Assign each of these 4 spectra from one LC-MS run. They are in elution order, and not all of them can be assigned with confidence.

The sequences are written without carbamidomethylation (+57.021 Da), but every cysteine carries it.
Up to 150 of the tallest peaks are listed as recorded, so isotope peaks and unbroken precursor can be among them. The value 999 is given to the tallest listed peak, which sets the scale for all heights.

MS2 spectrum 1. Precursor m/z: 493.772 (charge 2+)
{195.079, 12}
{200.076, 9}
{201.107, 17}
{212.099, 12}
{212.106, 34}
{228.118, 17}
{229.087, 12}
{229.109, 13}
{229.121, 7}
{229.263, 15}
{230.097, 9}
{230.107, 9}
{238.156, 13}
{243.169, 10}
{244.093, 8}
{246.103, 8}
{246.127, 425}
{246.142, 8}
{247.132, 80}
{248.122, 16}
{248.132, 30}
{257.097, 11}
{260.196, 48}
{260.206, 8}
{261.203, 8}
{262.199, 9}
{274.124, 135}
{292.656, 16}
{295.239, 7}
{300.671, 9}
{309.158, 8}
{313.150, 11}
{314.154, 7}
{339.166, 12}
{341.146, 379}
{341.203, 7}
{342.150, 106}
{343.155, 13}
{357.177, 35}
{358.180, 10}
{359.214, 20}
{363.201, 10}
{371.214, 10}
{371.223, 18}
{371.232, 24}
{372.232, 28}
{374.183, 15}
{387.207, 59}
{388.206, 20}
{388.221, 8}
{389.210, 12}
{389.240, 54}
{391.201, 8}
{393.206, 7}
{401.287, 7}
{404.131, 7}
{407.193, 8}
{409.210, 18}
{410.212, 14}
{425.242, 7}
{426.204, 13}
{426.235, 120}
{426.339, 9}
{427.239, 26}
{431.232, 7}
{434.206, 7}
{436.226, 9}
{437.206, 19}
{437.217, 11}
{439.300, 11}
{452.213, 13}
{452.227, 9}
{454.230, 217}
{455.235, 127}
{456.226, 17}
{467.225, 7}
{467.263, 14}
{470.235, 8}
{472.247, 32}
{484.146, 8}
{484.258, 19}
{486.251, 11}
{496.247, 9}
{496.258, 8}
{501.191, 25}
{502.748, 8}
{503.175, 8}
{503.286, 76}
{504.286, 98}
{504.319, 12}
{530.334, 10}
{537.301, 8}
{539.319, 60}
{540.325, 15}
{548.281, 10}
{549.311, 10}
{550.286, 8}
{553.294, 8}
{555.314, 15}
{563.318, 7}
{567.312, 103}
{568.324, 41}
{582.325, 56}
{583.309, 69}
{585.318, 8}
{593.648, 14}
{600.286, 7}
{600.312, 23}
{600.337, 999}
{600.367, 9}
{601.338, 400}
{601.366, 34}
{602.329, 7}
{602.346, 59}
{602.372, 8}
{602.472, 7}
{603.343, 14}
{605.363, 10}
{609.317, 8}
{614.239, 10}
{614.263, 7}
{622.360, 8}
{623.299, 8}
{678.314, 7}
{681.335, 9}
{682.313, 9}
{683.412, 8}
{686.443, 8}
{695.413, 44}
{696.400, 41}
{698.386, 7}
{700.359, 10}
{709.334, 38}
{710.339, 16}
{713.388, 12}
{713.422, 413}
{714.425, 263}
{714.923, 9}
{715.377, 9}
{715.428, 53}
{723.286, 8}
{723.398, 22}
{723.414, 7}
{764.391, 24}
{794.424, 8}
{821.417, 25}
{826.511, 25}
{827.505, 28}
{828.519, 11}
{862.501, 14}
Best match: CIIPNEIK
ID confidence: 65%
Not ruled out: CIIPNELK 35%
Leucine and isoleucine cannot be told apart here.
Assignments, taking the likeliest candidate: 212.106 int. PN, 243.169 y(2)-NH3, 244.093 int. NE, 246.127 a(2), 247.132 a(2) iso1, 260.196 y(2), 274.124 b(2), 300.671 y(5) 2+, 339.166 int. NEI-H2O, 341.146 int. PNE, 342.150 int. PNE iso1, 343.155 int. PNE iso2, 357.177 int. NEI, 358.180 int. NEI iso1, 359.214 a(3), 371.232 y(3)-H2O, 387.207 b(3), 388.206 b(3) iso1, 389.240 y(3), 454.230 int. IPNE, 455.235 int. IPNE iso1, 484.258 b(4), 486.251 y(4)-NH3, 503.286 y(4), 582.325 y(5)-H2O, 583.309 y(5)-NH3, 600.337 y(5), 601.338 y(5) iso1, 602.346 y(5) iso2, 695.413 y(6)-H2O, 696.400 y(6)-NH3, 709.334 b(6)-H2O, 710.339 b(6)-H2O iso1, 713.422 y(6), 714.425 y(6) iso1, 715.428 y(6) iso2, 826.511 y(7)

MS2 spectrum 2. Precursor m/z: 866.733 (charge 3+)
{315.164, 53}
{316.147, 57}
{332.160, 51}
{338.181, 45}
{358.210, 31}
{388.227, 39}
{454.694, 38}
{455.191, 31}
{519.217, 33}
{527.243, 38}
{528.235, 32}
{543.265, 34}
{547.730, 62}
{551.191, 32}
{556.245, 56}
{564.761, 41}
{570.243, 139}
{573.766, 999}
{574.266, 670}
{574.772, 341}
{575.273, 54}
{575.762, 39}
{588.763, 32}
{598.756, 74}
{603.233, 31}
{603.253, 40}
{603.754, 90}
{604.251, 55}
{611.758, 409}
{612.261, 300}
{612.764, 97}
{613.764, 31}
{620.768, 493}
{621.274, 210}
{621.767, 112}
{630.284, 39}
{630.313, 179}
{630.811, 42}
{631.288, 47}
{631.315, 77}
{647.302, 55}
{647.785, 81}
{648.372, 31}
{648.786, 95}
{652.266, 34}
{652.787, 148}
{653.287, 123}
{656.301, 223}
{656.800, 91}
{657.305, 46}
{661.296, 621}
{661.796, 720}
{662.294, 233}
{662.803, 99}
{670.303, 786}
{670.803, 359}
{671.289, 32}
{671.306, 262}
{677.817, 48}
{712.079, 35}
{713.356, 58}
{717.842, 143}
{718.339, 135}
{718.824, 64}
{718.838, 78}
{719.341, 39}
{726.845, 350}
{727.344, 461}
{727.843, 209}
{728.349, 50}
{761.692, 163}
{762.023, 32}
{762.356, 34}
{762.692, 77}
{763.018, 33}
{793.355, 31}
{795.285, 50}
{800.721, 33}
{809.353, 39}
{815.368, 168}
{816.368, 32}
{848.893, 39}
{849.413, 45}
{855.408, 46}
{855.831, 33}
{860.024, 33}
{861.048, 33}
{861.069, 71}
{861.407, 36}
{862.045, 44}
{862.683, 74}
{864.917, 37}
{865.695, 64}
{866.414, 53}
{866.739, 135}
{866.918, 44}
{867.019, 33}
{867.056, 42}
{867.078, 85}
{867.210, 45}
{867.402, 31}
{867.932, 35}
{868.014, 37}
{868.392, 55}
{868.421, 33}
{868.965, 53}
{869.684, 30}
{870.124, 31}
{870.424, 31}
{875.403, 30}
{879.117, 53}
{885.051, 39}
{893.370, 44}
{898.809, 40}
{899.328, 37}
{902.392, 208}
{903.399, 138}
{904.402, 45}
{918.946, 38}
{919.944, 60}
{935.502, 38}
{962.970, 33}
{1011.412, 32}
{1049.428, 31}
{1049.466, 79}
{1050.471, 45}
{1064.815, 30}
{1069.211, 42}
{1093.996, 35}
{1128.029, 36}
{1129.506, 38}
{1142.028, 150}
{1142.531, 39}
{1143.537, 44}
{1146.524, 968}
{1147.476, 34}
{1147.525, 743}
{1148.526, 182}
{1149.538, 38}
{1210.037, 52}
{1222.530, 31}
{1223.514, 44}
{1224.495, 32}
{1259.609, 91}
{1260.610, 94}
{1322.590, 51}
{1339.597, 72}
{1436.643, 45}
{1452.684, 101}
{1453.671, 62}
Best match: QWIDEHDSGATVIPFSANYEYR
ID confidence: 99%
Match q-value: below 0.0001
Assignments: 332.160 int. PFS, 338.181 y(2), 543.265 b(4), 564.761 y(9)-H2O 2+, 570.243 b(10) 2+, 573.766 y(9) 2+, 574.266 y(9) 2+ iso1, 574.772 y(9) 2+ iso2, 575.273 y(9) 2+ iso3, 611.758 b(11)-H2O 2+, 612.261 b(11)-H2O 2+ iso1, 612.764 b(11)-H2O 2+ iso2, 620.768 b(11) 2+, 621.274 b(11) 2+ iso1, 630.284 y(4), 630.313 y(10) 2+, 630.811 y(10) 2+ iso1, 661.296 b(12)-H2O 2+, 661.796 b(12)-NH3 2+, 662.294 b(12)-NH3 2+ iso1, 670.303 b(12) 2+, 670.803 b(12) 2+ iso1, 671.306 b(12) 2+ iso2, 717.842 b(13)-H2O 2+, 718.339 b(13)-H2O 2+ iso1, 718.838 b(13)-H2O 2+ iso2, 719.341 b(13)-H2O 2+ iso3, 726.845 b(13) 2+, 727.344 b(13) 2+ iso1, 727.843 b(13) 2+ iso2, 728.349 b(13) 2+ iso3, 762.023 y(20) 3+, 762.356 y(20) 3+ iso1, 762.692 y(20) 3+ iso2, 809.353 b(6), 815.368 y(6), 816.368 y(6) iso1, 848.893 b(15) 2+, 861.069 prec-NH3 3+, 861.407 prec-NH3 3+ iso1, 866.739 prec 3+, 902.392 y(7), 903.399 y(7) iso1, 904.402 y(7) iso2, 918.946 b(17)-H2O 2+, 1011.412 b(8), 1049.466 y(8), 1050.471 y(8) iso1, 1129.506 y(9)-NH3, 1146.524 y(9), 1147.525 y(9) iso1, 1148.526 y(9) iso2, 1149.538 y(9) iso3, 1222.530 b(11)-H2O, 1223.514 b(11)-NH3, 1259.609 y(10), 1260.610 y(10) iso1, 1322.590 b(12)-NH3, 1339.597 b(12), 1452.684 b(13)

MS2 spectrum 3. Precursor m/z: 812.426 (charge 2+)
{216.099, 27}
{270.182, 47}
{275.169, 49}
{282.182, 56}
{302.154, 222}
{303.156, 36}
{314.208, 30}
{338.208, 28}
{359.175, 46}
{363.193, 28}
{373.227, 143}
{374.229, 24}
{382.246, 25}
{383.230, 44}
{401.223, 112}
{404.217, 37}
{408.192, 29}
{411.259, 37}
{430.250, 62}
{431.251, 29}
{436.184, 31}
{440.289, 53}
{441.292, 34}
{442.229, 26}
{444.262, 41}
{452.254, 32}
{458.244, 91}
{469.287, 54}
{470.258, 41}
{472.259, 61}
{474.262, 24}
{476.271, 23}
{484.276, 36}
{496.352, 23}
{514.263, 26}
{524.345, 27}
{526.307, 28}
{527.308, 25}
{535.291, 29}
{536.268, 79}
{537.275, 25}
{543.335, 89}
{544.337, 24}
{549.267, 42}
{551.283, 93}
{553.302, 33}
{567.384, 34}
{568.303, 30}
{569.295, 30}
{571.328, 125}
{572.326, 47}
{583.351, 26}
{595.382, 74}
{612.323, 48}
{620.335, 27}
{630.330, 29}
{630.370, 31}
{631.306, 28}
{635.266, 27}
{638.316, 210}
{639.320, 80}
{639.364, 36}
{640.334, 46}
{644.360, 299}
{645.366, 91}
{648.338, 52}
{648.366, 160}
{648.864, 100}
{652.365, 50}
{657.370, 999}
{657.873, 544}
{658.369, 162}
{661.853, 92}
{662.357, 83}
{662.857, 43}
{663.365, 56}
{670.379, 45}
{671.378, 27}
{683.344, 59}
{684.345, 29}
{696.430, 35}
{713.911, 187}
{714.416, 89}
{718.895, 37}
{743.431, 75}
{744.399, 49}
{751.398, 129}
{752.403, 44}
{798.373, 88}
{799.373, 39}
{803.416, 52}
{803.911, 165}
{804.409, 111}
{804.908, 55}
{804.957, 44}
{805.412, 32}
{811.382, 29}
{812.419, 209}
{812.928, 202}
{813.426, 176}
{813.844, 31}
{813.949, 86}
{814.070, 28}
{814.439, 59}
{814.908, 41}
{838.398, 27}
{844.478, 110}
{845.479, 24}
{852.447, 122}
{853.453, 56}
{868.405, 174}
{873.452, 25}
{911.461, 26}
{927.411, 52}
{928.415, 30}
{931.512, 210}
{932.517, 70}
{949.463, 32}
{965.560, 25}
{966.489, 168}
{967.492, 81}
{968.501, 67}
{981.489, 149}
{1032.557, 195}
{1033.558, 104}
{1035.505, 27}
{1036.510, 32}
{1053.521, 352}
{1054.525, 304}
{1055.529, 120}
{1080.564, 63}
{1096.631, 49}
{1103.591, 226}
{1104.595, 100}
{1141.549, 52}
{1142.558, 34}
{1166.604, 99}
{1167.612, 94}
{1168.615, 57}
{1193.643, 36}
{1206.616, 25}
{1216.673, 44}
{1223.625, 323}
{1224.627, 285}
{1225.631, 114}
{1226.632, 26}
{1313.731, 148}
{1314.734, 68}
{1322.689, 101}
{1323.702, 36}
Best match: MGLVGLSNTLSFEGAK
ID confidence: 99%
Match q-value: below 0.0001
Assignments: 270.182 int. GLV, 275.169 y(3), 302.154 b(3), 303.156 b(3) iso1, 373.227 a(4), 374.229 a(4) iso1, 401.223 b(4), 404.217 y(4), 430.250 a(5), 431.251 a(5) iso1, 458.244 b(5), 543.335 a(6), 544.337 a(6) iso1, 551.283 y(5), 571.328 b(6), 572.326 b(6) iso1, 612.323 y(12) 2+, 638.316 y(6), 639.320 y(6) iso1, 661.853 y(13) 2+, 662.357 y(13) 2+ iso1, 662.857 y(13) 2+ iso2, 751.398 y(7), 752.403 y(7) iso1, 803.416 prec-H2O 2+, 803.911 prec-NH3 2+, 804.409 prec-NH3 2+ iso1, 804.908 prec-NH3 2+ iso2, 805.412 prec-NH3 2+ iso3, 852.447 y(8), 853.453 y(8) iso1, 873.452 b(9), 949.463 y(9)-NH3, 966.489 y(9), 967.492 y(9) iso1, 968.501 y(9) iso2, 1035.505 y(10)-H2O, 1036.510 y(10)-H2O iso1, 1053.521 y(10), 1054.525 y(10) iso1, 1055.529 y(10) iso2, 1166.604 y(11), 1167.612 y(11) iso1, 1168.615 y(11) iso2, 1223.625 y(12), 1224.627 y(12) iso1, 1225.631 y(12) iso2, 1226.632 y(12) iso3, 1322.689 y(13), 1323.702 y(13) iso1

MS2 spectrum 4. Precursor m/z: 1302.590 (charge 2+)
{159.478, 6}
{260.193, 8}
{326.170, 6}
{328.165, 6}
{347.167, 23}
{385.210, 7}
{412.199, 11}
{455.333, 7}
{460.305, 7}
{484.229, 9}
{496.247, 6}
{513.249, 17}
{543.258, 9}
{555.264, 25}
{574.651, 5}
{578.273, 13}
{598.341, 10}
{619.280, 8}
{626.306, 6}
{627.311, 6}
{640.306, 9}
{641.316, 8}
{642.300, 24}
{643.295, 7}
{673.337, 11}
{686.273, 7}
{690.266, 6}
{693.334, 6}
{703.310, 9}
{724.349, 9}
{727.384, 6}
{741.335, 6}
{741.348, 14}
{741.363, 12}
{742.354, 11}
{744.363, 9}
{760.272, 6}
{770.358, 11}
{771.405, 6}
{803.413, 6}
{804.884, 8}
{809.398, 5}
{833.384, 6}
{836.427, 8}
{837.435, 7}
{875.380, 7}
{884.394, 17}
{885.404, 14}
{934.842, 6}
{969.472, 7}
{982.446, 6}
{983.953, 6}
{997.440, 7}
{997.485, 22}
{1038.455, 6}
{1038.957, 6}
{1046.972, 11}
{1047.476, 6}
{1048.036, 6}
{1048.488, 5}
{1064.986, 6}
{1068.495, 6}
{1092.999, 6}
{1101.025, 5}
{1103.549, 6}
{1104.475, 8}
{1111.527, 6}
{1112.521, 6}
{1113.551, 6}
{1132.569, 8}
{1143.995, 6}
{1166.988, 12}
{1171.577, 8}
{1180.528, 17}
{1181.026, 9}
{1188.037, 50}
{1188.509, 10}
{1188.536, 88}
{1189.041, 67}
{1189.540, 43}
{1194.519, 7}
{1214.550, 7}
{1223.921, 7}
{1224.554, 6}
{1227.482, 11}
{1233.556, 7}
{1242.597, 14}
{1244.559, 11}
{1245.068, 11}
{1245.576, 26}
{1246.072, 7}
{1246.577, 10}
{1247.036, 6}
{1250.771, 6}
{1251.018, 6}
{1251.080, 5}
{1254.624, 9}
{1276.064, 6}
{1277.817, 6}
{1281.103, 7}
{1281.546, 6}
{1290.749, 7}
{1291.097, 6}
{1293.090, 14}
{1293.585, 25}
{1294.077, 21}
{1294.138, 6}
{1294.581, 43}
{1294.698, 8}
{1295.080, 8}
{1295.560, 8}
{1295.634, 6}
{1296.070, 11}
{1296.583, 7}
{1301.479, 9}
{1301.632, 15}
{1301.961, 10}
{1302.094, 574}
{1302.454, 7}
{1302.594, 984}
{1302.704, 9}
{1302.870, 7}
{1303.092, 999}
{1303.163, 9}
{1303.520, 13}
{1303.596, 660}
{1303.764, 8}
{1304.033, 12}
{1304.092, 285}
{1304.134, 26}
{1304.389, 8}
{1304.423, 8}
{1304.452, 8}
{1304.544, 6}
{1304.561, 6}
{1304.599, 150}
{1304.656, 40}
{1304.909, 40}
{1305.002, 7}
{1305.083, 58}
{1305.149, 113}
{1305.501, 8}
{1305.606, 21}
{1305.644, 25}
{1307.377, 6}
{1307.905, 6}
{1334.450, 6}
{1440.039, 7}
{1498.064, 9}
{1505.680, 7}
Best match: DIPWKTIDMDFMNLNQSAHGDR
ID confidence: 90%
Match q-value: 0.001
Assignments: 326.170 b(3), 347.167 y(3), 484.229 y(4), 555.264 y(5), 642.300 y(6), 770.358 y(7), 884.394 y(8), 885.404 y(8) iso1, 997.485 y(9), 1038.455 y(18)-NH3 2+, 1038.957 y(18)-NH3 2+ iso1, 1046.972 y(18) 2+, 1047.476 y(18) 2+ iso1, 1111.527 y(10), 1112.521 y(10) iso1, 1188.536 y(20) 2+, 1189.041 y(20) 2+ iso1, 1189.540 y(20) 2+ iso2, 1224.554 y(11)-H2O, 1293.585 prec-H2O 2+, 1294.077 prec-H2O 2+ iso1, 1294.581 prec-H2O 2+ iso2, 1295.080 prec-H2O 2+ iso3

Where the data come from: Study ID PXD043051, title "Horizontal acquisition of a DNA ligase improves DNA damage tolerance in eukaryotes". The sample is from Adineta vaga. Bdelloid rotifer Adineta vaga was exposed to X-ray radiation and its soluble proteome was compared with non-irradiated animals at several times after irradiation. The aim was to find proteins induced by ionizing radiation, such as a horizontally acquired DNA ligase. Sample conditions: material: whole animal soluble protein extract. Protease for the digest: trypsin. The peptides were measured on timsTOF Pro.